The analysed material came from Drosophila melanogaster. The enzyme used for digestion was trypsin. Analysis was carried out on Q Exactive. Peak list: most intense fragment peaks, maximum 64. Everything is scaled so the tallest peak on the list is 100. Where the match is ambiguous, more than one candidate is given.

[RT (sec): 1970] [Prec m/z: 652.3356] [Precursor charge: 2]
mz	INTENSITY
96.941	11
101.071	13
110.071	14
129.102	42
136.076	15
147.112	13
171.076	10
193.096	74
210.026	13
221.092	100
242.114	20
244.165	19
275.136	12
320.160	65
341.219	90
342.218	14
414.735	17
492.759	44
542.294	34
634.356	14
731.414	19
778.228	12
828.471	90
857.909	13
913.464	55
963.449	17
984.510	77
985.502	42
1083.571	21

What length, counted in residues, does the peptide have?
A total of 13 residues.

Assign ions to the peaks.
147.11 y1 +K, 244.17 y2 +P, 341.22 y3 +P, 913.46 y9, 984.51 y10 +A, 492.76 y10 2+, 1083.57 y11 +V, 542.29 y11 2+, 221.09 b2 +GY, 320.16 b3 +V, 963.45 b10, 129.10 y1-H2O, 193.10 a2, 136.08 imm. Y

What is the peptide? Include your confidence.
GYVAGDSKANPPK 0.99